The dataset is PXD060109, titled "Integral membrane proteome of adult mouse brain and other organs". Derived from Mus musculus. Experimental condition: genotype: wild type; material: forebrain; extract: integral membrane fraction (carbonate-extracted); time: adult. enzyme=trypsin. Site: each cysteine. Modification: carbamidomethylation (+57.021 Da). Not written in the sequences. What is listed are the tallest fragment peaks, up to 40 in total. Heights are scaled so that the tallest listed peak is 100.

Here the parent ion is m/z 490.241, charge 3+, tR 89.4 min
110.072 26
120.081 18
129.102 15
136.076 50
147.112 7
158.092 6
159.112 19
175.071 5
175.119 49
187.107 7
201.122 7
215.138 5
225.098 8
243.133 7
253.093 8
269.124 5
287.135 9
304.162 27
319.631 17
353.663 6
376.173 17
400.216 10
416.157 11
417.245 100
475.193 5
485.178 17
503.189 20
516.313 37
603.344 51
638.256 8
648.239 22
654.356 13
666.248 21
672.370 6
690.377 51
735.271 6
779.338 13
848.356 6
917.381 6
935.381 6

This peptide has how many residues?
12 amino acid residues.

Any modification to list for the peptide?
No, none to report.

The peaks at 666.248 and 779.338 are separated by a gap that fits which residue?
The gap amounts to 113.090; the matching residue is leucine or isoleucine (L/I) at residue mass 113.084.

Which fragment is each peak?
175.119 y1; 304.162 y2; 417.245 y3; 516.313 y4; 603.344 y5; 690.377 y6; 416.157 b3; 503.189 b4; 666.248 b5; 779.338 b6; 158.092 y1-NH3; 287.135 y2-NH3; 400.216 y3-NH3; 672.370 y6-H2O; 485.178 b4-H2O; 648.239 b5-H2O; 848.356 b7-H2O; 935.381 b8-H2O; 475.193 a4; 638.256 a5; 159.112 SV-CO internal; 175.071 SS internal; 187.107 SV internal; 201.122 LS internal; 215.138 LE-CO internal; 225.098 HS internal; 243.133 LE internal; 253.093 DH internal; 110.072 imm H; 136.076 imm Y

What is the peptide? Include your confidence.
1) YDHSYLSSVLER 99%

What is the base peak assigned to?
m/z 417.245 = y3; the last 3 residues (LER), charge 1+.

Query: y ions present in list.
y1, y2, y3, y4, y5 and y6.

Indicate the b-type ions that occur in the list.
b3, b4, b5 and b6.